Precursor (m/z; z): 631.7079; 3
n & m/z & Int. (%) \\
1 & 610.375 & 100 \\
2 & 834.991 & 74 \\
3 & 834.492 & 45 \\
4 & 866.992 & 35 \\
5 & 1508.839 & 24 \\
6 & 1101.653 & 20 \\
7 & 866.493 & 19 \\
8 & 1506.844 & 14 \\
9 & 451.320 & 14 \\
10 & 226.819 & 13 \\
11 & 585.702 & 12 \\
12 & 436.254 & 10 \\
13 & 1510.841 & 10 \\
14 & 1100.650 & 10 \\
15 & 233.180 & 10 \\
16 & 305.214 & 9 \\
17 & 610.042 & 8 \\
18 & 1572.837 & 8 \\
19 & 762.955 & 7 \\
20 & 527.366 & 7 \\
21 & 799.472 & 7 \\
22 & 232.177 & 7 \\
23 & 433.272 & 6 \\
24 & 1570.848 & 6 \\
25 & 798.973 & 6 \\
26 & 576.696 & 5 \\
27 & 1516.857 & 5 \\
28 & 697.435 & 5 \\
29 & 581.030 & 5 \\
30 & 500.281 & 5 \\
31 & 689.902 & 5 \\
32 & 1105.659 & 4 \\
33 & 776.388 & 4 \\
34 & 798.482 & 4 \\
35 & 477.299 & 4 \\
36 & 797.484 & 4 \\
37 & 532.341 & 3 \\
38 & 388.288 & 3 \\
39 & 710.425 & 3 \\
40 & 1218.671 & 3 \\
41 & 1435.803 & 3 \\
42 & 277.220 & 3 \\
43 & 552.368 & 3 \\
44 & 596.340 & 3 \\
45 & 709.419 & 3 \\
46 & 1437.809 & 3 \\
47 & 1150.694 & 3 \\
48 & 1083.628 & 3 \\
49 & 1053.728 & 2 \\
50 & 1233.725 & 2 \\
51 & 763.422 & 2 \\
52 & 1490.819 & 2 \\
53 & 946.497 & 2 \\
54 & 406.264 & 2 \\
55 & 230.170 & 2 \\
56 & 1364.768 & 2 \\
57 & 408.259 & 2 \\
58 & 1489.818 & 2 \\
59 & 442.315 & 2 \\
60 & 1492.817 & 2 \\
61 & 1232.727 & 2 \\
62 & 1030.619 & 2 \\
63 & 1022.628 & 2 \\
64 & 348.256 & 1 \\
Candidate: (tmtpro)-MM(ox)GAEGLK(tmtpro)K(tmtpro)
Est. probability: 85%
Not ruled out: anything else [15%]
Chemical formula: C64[13C]21H148N14[15N]6O22S2 | Theoretical neutral mass: 1892.1045 Da | Mass error: -1.4 ppm | Intensity explained: 25% | Observed mass: 1892.102 Da
Peak labels: {"305.214": "whole tag", "408.259": "a1", "436.254": "b1", "442.315": "y2^2", "451.320": "y1", "527.366": "y4^2", "610.375": "precursor-CH4SO^3", "776.388": "b5-CH4SO", "946.497": "b7-CH4SO", "1053.728": "y4"}

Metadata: The proteins underwent trypsin digestion. Measurements were performed with Orbitrap Fusion Lumos as the instrument.